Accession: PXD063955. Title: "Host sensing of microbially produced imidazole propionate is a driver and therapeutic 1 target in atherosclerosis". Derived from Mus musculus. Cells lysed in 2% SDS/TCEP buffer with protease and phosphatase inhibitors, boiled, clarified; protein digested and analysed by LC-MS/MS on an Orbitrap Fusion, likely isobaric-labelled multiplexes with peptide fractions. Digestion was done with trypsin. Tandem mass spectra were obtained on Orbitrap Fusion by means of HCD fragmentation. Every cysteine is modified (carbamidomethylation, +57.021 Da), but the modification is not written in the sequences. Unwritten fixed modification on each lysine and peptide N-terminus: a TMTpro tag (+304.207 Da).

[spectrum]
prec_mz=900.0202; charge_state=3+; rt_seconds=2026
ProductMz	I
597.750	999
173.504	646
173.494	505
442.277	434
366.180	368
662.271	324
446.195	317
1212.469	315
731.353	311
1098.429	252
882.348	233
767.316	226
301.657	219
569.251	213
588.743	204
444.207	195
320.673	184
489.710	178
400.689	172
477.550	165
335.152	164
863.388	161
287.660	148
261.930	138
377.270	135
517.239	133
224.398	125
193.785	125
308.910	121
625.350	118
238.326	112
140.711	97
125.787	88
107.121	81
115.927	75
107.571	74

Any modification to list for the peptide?
Yes. Modification(s): oxidation on M14.

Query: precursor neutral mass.
The value is 2697.039 Da, the product of (m/z − 1.00728) and 3.

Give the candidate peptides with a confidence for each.
HCECSTDEVNSEDM[+15.9949]DAYCR (99%)

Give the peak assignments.
m/z 597.750: b7++
m/z 442.277: b1
m/z 366.180: b3++
m/z 662.271: b8++
m/z 446.195: b4++
m/z 1212.469: y10-CH4SO
m/z 731.353: b3
m/z 1098.429: y9-CH4SO
m/z 882.348: y7-CH4SO
m/z 767.316: y6-CH4SO
m/z 301.657: b2++
m/z 569.251: y4
m/z 588.743: b7-H2O++
m/z 489.710: b5++
m/z 335.152: y2

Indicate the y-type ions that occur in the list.
y2 and y4.

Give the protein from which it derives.
Integrin beta-1 (Itgb1, P09055), residues 499 to 517.

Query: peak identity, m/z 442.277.
m/z 442.277 is b1: the first residue (H), charge 1+.